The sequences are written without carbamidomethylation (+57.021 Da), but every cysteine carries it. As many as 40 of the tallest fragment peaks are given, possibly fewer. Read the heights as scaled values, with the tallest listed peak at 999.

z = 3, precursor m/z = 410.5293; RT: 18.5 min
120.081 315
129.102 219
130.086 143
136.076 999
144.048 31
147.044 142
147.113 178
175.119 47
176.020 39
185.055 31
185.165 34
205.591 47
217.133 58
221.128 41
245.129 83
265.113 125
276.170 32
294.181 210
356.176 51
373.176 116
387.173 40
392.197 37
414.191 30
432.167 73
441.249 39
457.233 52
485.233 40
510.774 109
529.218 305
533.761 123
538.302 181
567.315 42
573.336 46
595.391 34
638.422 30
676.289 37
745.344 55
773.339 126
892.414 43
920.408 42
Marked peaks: 120.081 is imm. F, 129.102 is y1-H2O, 130.086 is y1-NH3, 136.076 is imm. Y, 147.113 is y1, 217.133 is PF-CO internal, 221.128 is y3²⁺, 245.129 is PF internal, 276.170 is y2-H2O, 294.181 is y2, 356.176 is y8³⁺, 392.197 is PFF internal, 414.191 is PCR internal, 432.167 is CRD internal, 441.249 is y3, 485.233 is y7²⁺, 529.218 is PCRD internal, 533.761 is y8²⁺, 538.302 is y4, 773.339 is PCRDPF internal
Best match: YPCRDPFFK (0.90)
PTMs: only the fixed ones
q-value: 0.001
Protein: Presequence protease, mitochondrial (PITRM1, Q5JRX3)

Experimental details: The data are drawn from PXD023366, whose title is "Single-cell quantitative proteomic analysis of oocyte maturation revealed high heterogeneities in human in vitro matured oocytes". The biological source of the sample is Homo sapiens. Conditions of this sample: material: oocyte (single cell); time: metaphase II; treatment: in vitro maturation. The sample was digested using trypsin. Fragmentation was carried out by HCD, with Q Exactive HF as the instrument.